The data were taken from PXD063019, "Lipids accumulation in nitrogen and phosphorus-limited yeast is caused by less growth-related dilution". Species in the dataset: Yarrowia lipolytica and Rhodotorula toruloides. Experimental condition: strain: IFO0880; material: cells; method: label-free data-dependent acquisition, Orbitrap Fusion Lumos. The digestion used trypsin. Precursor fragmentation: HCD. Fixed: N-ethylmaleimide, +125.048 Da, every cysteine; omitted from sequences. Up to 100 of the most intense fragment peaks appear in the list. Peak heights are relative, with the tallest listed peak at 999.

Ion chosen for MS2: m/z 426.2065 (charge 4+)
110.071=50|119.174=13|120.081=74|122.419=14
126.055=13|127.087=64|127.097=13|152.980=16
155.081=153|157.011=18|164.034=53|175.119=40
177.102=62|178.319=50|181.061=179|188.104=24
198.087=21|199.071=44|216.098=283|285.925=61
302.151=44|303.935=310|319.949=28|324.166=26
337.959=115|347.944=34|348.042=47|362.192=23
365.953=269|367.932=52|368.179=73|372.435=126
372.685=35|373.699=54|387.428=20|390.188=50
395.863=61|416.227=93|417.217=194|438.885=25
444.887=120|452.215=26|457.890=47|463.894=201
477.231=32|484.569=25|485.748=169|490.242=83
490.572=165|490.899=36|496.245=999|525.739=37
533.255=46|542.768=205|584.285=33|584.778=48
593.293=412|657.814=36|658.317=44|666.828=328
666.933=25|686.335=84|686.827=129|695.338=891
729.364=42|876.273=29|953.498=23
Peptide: SQPGFTNHSSSRPGSR [99%]
Molecular formula: C69H108N26O25; Monoisotopic mass: 1700.7979 Da; Matched intensity: 71%
Annotation: 110.071 [immonium H]; 120.081 [immonium F]; 127.087 [internal-PG-CO]; 155.081 [internal-PG]; 175.119 [y1]; 188.104 [a2]; 198.087 [b2-H2O]; 199.071 [b2-NH3]; 216.098 [b2]; 302.151 [y3-NH3]; 324.166 [y9+++]; 372.435 [y14++++]; 372.685 [y14++++ isotope]; 373.699 [y7++]; 395.863 [y11+++]; 416.227 [y4]; 417.217 [y8++]; 444.887 [y12+++]; 463.894 [y13+++]; 477.231 [y9-NH3++]; 485.748 [y9++]; 496.245 [y14+++]; 542.768 [y10++]; 584.285 [y11-H2O++]; 584.778 [y11-NH3++]; 593.293 [y11++]; 658.317 [y12-NH3++]; 666.828 [y12++]; 686.335 [y13-H2O++]; 686.827 [y13-NH3++]; 695.338 [y13++]; 729.364 [y7-NH3]